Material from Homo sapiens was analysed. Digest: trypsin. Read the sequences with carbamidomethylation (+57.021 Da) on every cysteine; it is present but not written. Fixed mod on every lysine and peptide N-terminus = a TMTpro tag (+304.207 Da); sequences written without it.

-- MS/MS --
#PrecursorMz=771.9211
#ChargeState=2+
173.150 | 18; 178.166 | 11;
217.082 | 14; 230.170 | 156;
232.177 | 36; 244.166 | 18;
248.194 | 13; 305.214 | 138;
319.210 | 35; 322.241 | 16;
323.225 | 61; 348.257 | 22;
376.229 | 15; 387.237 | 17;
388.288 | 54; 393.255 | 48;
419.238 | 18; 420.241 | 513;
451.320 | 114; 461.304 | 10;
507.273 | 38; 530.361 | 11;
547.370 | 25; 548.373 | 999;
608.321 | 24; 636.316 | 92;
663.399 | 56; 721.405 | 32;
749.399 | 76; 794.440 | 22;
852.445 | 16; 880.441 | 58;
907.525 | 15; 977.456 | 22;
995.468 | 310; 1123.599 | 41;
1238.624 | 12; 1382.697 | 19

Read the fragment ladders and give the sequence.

The precursor ion (m/z 771.9211, charge 2+) has a neutral mass of 1541.828 Da.

Stepping through the y ions from the C-terminus, beginning from water plus a proton (19.018):
y1 451.320: +432.302 = K(+304.21)
y2 548.373: +97.053 = P
y3 663.399: +115.026 = D
y4 794.440: +131.041 = M
y5 907.525: +113.085 = L/I
y7 1123.599: +216.074 = a gap that fits D + T, or E + S (order open)
MH+ exceeds the last y ion by 419.24, corresponding to possibly D, after taking off the terminal +304.21

b ions: N-terminus first, starting mass one proton (1.007):
b1 420.241: +419.234 = possibly D, after taking off the terminal +304.21
b2 507.273: +87.032 = S
b3 636.316: +129.043 = E
b4 749.399: +113.083 = L/I
b5 880.441: +131.042 = M
b6 995.468: +115.027 = D
Subtract the last b ion from the whole peptide (MH+, less water): 529.36 = a gap that fits K(+304.21) + P (order open)

These singly charged ions give only part of the sequence: <gap 419.234>SELMDPK. Leu and Ile weigh the same, so both are written L.

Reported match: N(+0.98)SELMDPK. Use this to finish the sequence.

(+304.21)-N(+0.98) accounts for the 419.234 gap (calc. 419.234).
Its calculated mass is 1541.826 Da, and the precursor gives 1541.828.

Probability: 99%
Peak annotations: y2 (548.373), b1 (420.241), b6 (995.468), tag ion (305.214), y1 (451.320), b3 (636.316), b4 (749.399), b5 (880.441), y3 (663.399), y7 (1123.599), b2 (507.273), a4 (721.405), a3 (608.321), b6-H2O (977.456), y4 (794.440), a5 (852.445), y5 (907.525), internal SE (217.082), y2-H2O (530.361)